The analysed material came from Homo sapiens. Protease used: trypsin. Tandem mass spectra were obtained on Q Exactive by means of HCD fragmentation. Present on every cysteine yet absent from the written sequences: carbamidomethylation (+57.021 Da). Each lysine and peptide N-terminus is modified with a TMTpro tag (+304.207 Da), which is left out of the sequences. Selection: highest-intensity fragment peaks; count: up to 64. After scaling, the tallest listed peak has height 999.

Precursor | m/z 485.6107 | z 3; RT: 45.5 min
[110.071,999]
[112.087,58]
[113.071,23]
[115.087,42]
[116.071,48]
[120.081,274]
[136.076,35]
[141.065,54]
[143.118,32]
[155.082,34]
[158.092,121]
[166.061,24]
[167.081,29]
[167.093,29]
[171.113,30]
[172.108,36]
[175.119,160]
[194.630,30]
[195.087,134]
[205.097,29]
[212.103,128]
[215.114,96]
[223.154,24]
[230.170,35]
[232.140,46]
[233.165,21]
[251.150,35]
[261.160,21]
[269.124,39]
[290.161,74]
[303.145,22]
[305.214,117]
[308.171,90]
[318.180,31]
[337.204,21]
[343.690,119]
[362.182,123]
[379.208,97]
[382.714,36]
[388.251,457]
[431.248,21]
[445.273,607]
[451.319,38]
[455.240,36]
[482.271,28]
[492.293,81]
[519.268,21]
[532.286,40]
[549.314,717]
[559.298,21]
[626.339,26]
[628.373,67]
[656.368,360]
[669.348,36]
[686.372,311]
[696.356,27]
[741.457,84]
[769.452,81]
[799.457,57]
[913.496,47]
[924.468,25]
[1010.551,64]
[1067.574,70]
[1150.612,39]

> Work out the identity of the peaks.
- 175.12: y1 +R
- 232.14: y2 +G
- 379.21: y3 +F
- 492.29: y4 +L
- 549.31: y5 +G
- 686.37: y6 +H
- 343.69: y6++
- 799.46: y7 +L
- 913.50: y8 +N
- 1010.55: y9 +P
- 1067.57: y10 +G
- 388.25: b1 +T(-h2o)
- 445.27: b2 +G
- 656.37: b4 +PN
- 769.45: b5 +L
- 482.27: b7++ +HG
- 158.09: y1-NH3
- 215.11: y2-NH3
- 362.18: y3-NH3
- 532.29: y5-NH3
- 669.35: y6-NH3
- 628.37: a4
- 741.46: a5
- 143.12: GL-CO internal
- 155.08: GP internal
- 167.09: HG-CO internal
- 171.11: GL internal
- 195.09: HG internal
- 205.10: FG internal
- 212.10: PN internal
- 223.15: LH-CO internal
- 233.17: LF-CO internal
- 251.15: LH internal
- 261.16: LF internal
- 269.12: GPN internal
- 308.17: LHG internal
- 318.18: GLF internal
- 455.24: HGLF internal
- 519.27: PNLHG internal
- 110.07: imm. H
- 112.09: imm. R-NH3
- 120.08: imm. F
- 305.21: cleaved tag

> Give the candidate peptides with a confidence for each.
T(-h2o)GPNLHGLFGR [0.90]

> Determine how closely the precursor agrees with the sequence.
The m/z should be 485.6111 in theory, so the error is -0.8 ppm.